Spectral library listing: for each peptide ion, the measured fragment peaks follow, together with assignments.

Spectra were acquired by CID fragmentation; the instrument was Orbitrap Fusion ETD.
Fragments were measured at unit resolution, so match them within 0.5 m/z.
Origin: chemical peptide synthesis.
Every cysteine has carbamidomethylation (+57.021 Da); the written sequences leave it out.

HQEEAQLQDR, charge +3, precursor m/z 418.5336
[
129.2/7
175.1/7 y1
200.1/4
266.3/8 y4^2 or b2
290.2/6 y2
298.1/10 b5^2
306.7/4
321.4/5
330.3/8 y5^2
362.3/23 b6^2
389.4/5
391.1/8
395.1/4 b3
397.0/11
397.8/4
400.2/13 y3-18
401.1/13
403.3/5
404.2/5
406.3/47
407.2/13
409.5/8
410.4/5
412.3/100 prec-18^3
433.4/4
471.4/6
497.8/7
524.3/13 b4
525.4/9
527.9/32
531.3/30 y4
532.3/9 y4 13C
553.5/9
554.4/9
562.4/5
563.2/4
595.3/14 b5
596.3/4 b5 13C
723.3/16 b6
724.3/5 b6 13C
]
P(correct): 99%

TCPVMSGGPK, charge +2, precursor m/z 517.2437
[
210.1/2
218.1/1
227.1/8 y2-17
234.1/3 a2
262.1/37 b2
263.1/2
386.9/6 y8^2
403.3/4
445.3/1
458.3/1
459.4/2
460.3/3
466.7/1
485.5/14
486.8/1
489.2/2
499.4/3
500.4/2
502.6/1
508.1/11 prec-18^2
508.9/8
576.4/1
675.3/1
757.5/1
772.4/100 y8
773.4/34 y8 13C
774.5/2
886.5/1
887.5/1
]
P(correct): 99%

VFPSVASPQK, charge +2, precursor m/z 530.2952
[
219.2/7 a2
247.1/10 b2
248.1/1
372.3/3 y3
398.4/2
407.4/100 y8^2
422.3/3
459.3/10 y4
460.3/1 y4 13C
480.9/1
512.3/6
513.3/1
521.3/4 prec-18^2
521.9/2
601.4/9 b6
602.3/2 b6 13C
688.4/1 b7
716.5/1
813.5/37 y8
814.5/11 y8 13C
]
P(correct): 99%

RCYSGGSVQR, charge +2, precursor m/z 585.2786
[
175.2/4 y1
286.2/3 y2-17
411.3/4
471.0/5
490.6/4
506.3/3
531.1/4
540.0/12
553.5/4
555.6/4
557.5/4
562.1/4
563.1/5
564.1/3
567.1/10 b4
567.8/6
568.4/5
570.5/6
576.1/23 prec-18^2
576.9/100
603.4/3 y6
690.4/5 y7
722.3/4
723.3/5
750.3/3 b7-18
768.3/7 b7
839.4/5 a8
850.4/3 b8-17
853.4/9 y8
854.4/3 y8 13C
867.4/14 b8
868.4/5 b8 13C
881.4/6
967.5/4 a9
978.5/4 b9-17
995.5/19 b9
996.5/8
1013.4/15 y9
1014.4/5 y9 13C
1110.5/4
]
P(correct): 99%

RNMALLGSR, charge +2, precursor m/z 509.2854
[
158.0/3 y1-17
175.1/5 y1
302.2/5 y3-17
319.2/3 y3
415.3/4 y4-17
417.4/5
432.3/4 y4
435.9/4
473.3/4 b4
477.4/3
479.6/3
481.5/3
485.4/14
488.5/5
491.6/13
492.3/5
494.4/4
499.6/3
500.7/100 prec-18^2
501.3/30
545.4/3 y5
586.3/11 b5
587.3/3 b5 13C
616.4/4 y6
671.4/3 a6
673.5/10
674.5/4
699.4/17 b6
700.4/5 b6 13C
747.5/7 y7
756.5/7 b7
757.5/3 b7 13C
815.5/3 a8
833.5/3
843.5/10 b8
844.5/6
861.4/18 y8
862.5/6 y8 13C
958.5/8
959.5/3
]
P(correct): 99%

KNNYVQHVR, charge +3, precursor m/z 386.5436
[
129.1/5
175.1/5 y1
243.3/5 b2
274.2/4 y2
307.9/25
308.9/7
348.4/6
357.1/5
359.2/4
365.3/18 b6-18^2
367.6/5
368.4/5
369.3/5
371.6/12
372.6/4
374.2/8
375.2/29
377.4/13
378.2/4
380.7/100 prec-18^3
407.4/4
411.3/13 y3
448.7/5
458.0/6
459.0/4
470.4/4
471.4/6
477.9/3
486.0/4
493.5/4
503.3/4 b4-17
506.6/4
515.2/18 y8^2
515.9/12
520.3/9 b4
521.4/5
522.4/5
539.4/12 y4
540.3/4 y4 13C
619.3/4 b5
]
P(correct): 99%